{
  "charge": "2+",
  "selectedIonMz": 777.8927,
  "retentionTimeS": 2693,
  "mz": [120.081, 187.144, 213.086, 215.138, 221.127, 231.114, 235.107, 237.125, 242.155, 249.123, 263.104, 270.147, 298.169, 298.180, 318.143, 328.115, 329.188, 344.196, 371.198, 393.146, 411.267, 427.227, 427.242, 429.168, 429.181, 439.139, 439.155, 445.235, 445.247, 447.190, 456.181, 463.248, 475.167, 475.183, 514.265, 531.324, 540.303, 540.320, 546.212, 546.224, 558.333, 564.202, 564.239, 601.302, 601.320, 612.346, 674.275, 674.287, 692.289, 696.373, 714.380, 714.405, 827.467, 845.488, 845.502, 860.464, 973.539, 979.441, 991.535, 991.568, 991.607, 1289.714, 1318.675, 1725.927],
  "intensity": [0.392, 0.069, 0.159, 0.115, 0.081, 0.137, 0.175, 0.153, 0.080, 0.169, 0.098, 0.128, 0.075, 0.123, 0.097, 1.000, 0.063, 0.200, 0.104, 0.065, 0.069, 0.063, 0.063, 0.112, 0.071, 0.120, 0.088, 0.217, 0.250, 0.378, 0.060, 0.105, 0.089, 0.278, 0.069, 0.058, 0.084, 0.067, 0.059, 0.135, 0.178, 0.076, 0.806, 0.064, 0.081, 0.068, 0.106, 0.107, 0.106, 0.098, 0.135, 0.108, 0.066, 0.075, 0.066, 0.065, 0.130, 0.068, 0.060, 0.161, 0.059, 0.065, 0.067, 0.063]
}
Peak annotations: 120.081 [immonium F] | 221.127 [a2] | 231.114 [b2-18] | 237.125 [y2] | 249.123 [b2] | 328.115 [internal-PDD] | 329.188 [internal-SLQ] | 344.196 [b3-18] | 445.247 [b4-18] | 456.181 [internal-QPDD] | 463.248 [b4] | 475.183 [internal-PDDF] | 546.224 [y5-18] | 558.333 [b5-18] | 564.239 [y5] | 674.275 [y6-18] | 692.289 [y6] | 845.488 [b8-18] | 973.539 [b9-18] | 979.441 [y9] | 991.535 [b9] | 1318.675 [b12]
Sequences that fit: {"FTLTISSLQPDDFA": "90%"}
Precursor mass error: +6.1 ppm
Intensity explained: 52%
Bonds covered: 6 of 13
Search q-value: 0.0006
Stretches of unproven order: F1-T2, L3-T4, S6-L8, P10-D12, F13-A14

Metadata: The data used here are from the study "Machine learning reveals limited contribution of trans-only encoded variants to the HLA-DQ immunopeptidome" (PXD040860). Organism of origin: Homo sapiens. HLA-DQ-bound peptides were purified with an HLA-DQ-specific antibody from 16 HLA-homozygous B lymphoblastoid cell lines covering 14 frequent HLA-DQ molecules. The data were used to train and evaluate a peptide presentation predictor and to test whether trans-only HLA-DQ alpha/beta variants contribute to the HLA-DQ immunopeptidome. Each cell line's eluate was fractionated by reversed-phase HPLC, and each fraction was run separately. Recorded for this sample: run type: fraction series; strain: IHW09023; material: HLA-homozygous B lymphoblastoid cells; medium: RPMI with 15% fetal bovine serum and sodium pyruvate; extract: HLA-DQ-bound peptides (SPVL3 antibody affinity eluate); fraction: RP-HPLC fraction 26. Digestion protocol: none (no protease). Acquisition was done on TripleTOF 5600.